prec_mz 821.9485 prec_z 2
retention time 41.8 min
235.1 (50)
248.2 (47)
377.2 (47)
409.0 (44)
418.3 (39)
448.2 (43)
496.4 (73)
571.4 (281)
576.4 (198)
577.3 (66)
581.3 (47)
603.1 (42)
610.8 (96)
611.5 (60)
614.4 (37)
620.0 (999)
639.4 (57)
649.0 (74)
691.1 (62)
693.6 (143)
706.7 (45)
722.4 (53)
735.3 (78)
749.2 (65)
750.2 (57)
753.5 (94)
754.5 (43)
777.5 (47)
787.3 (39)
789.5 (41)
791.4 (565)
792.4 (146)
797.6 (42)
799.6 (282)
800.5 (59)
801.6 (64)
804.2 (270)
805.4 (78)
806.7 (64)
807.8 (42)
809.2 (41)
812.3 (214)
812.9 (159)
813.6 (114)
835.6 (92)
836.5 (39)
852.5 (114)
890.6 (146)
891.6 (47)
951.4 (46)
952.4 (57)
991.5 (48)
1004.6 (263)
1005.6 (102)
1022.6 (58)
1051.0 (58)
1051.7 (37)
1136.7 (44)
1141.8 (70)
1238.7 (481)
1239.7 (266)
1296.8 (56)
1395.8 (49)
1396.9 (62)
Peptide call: GSLFPHNVPLYAVTK
Match confidence: 0.99
Formula: C78H119N19O20; Monoisotopic mass: 1641.8879 Da; Error: -3.3 ppm; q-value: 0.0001; Source protein: Methyltransferase (Tb11.02.2710, Q385R2); Location: 882-896; Species: Trypanosoma brucei; Residues the ladder does not order: G1-L3, P9-L10, T14-K15
Fragment matches: 248.2 -> y2+, 418.3 -> y4+, 581.3 -> y5+, 791.4 -> y7+, 890.6 -> y8+, 1004.6 -> y9+, 1141.8 -> y10+, 571.4 -> y10++, 1238.7 -> y11+, 620.0 -> y11++, 693.6 -> y12++, 639.4 -> b6+, 753.5 -> b7+, 852.5 -> b8+, 1296.8 -> b12+, 1395.8 -> b13+, 835.6 -> b8-NH3+, 611.5 -> a6+, 812.9 -> precursor-H2O++, 754.5 -> b7+ M+1, 792.4 -> y7+ M+1, 836.5 -> b8-NH3+ M+1, 891.6 -> y8+ M+1, 1005.6 -> y9+ M+1, 1239.7 -> y11+ M+1

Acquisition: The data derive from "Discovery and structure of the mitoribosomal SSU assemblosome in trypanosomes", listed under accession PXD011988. Taxon: Trypanosoma brucei brucei TREU927. Sample details: strain: TREU927; material: affinity-purified mitoribosomal small subunit assembly intermediate. Enzymatic digestion was performed using trypsin. Data were collected on LTQ Orbitrap Elite. Fragment masses are of low resolution, good to about 0.5 m/z.